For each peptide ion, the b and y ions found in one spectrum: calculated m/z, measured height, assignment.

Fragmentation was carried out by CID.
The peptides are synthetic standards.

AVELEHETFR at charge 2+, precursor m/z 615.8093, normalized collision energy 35
175.119 ... 4 <y1>
300.155 ... 20 <b3>
322.187 ... 9 <y2>
340.174 ... 4 <b6^2+>
345.172 ... 16 <y5^2+>
404.695 ... 4 <b7^2+>
409.693 ... 5 <y6^2+>
413.239 ... 12 <b4>
423.235 ... 28 <y3>
455.219 ... 5 <b8^2+>
466.235 ... 35 <y7^2+>
528.753 ... 4 <b9^2+>
530.757 ... 78 <y8^2+>
542.282 ... 14 <b5>
552.278 ... 45 <y4>
580.291 ... 33 <y9^2+>
679.341 ... 18 <b6>
689.337 ... 100 <y5>
808.384 ... 20 <b7>
818.379 ... 72 <y6>
909.431 ... 7 <b8>
931.463 ... 40 <y7>
1056.500 ... 8 <b9>
1060.506 ... 26 <y8>

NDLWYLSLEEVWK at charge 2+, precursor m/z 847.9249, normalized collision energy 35
333.192 ... 11 <y2>
343.161 ... 34 <b3>
432.261 ... 16 <y3>
502.277 ... 3 <y8^2+>
529.241 ... 24 <b4>
561.303 ... 39 <y4>
676.848 ... 8 <y10^2+>
690.346 ... 47 <y5>
692.304 ... 32 <b5>
733.390 ... 8 <y11^2+>
790.903 ... 5 <y12^2+>
803.430 ... 37 <y6>
805.388 ... 47 <b6>
890.462 ... 82 <y7>
892.420 ... 11 <b7>
1003.546 ... 61 <y8>
1005.504 ... 13 <b8>
1134.547 ... 18 <b9>
1166.609 ... 100 <y9>
1263.589 ... 11 <b10>
1352.688 ... 45 <y10>
1362.658 ... 24 <b11>
1465.773 ... 8 <y11>
1548.737 ... 18 <b12>

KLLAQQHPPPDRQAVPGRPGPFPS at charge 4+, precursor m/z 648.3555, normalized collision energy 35
203.103 ... 2 <y2>
410.245 ... 5 <b7^2+>
456.240 ... 5 <y9^2+>
458.772 ... 1 <b8^2+>
527.627 ... 2 <b14^3+>
554.366 ... 1 <b5>
555.825 ... 1 <b10^2+>
558.962 ... 5 <y16^3+>
560.650 ... 12 <b15^3+>
591.313 ... 67 <y17^3+>
601.298 ... 2 <y6>
613.338 ... 5 <b11^2+>
636.999 ... 2 <y18^3+>
664.041 ... 1 <b18^3+>
682.425 ... 3 <b6>
683.373 ... 12 <y13^2+>
691.389 ... 5 <b12^2+>
722.371 ... 1 <y20^3+>
746.051 ... 15 <y21^3+>
747.750 ... 1 <b21^3+>
783.745 ... 100 <y22^3+>
789.413 ... 11 <y15^2+>
790.936 ... 6 <b14^2+>
796.773 ... 12 <b22^3+>
819.484 ... 19 <b7>
821.440 ... 89 <y23^3+>
829.124 ... 1 <b23^3+>
837.939 ... 24 <y16^2+>
840.471 ... 2 <b15^2+>
886.466 ... 79 <y17^2+>
911.473 ... 14 <y9>
954.995 ... 6 <y18^2+>
1010.542 ... 1 <y10>
1019.024 ... 1 <y19^2+>

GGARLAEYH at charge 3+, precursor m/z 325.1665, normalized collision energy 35
115.050 ... 7 <b2>
156.077 ... 3 <y1>
171.598 ... 2 <b4^2+>
186.087 ... 1 <b3>
228.140 ... 5 <b5^2+>
260.114 ... 5 <y4^2+>
263.658 ... 28 <b6^2+>
316.656 ... 2 <y5^2+>
319.140 ... 5 <y2>
342.188 ... 8 <b4>
394.706 ... 13 <y6^2+>
430.225 ... 100 <y7^2+>
448.183 ... 22 <y3>
455.272 ... 4 <b5>
458.735 ... 19 <y8^2+>
519.220 ... 7 <y4>
526.310 ... 2 <b6>